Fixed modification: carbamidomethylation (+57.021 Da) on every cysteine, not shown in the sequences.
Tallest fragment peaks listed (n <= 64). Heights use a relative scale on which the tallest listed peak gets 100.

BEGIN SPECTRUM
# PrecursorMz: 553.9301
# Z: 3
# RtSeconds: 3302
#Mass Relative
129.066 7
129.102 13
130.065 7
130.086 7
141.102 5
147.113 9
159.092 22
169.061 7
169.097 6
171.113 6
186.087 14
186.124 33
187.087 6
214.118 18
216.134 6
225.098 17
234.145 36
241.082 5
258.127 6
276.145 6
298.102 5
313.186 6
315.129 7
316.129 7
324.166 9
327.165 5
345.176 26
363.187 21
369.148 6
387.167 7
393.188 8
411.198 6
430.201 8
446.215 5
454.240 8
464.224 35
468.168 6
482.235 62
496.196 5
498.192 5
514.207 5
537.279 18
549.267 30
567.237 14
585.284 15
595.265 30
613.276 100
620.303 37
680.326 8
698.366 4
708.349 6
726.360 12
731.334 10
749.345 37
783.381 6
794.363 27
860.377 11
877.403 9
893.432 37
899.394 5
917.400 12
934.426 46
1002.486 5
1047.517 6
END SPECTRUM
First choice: HSVSAMLGQEAWESK - 0.99
Formula: C71H110N20O24S
Calculated mass: 1658.7723 Da
Error: -2.3 ppm
Share of listed intensity explained: 76%
Bonds covered: 13 of 14
Source protein: TonB-dependent receptor, plug (PBR_0363, D8DY14)
Protein's organism: Segatella baroniae
Order not shown by the fragments: H1-S2
Fragment ions: 147.113 [y1] | 234.145 [y2] | 363.187 [y3] | 549.267 [y4] | 620.303 [y5] | 749.345 [y6] | 877.403 [y7] | 934.426 [y8] | 1047.517 [y9] | 225.098 [b2] | 324.166 [b3] | 411.198 [b4] | 482.235 [b5] | 613.276 [b6] | 726.360 [b7] | 783.381 [b8] | 129.102 [y1-H2O] | 130.086 [y1-NH3] | 216.134 [y2-H2O] | 345.176 [y3-H2O] | 731.334 [y6-H2O] | 860.377 [y7-NH3] | 430.201 [y7-H2O++] | 917.400 [y8-NH3] | 393.188 [b4-H2O] | 464.224 [b5-H2O] | 595.265 [b6-H2O] | 708.349 [b7-H2O] | 893.432 [b9-H2O] | 454.240 [a5] | 585.284 [a6] | 698.366 [a7] | 171.113 [int. LG] | 186.087 [int. GQ] | 315.129 [int. GQE] | 316.129 [int. WE] | 387.167 [int. EAW] | 159.092 [Imm-W]

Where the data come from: The biological source of the sample is Segatella baroniae B14. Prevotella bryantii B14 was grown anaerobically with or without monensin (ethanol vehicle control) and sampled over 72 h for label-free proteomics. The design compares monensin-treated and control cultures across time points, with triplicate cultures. Digestion: trypsin. Measured on Q Exactive HF (HCD).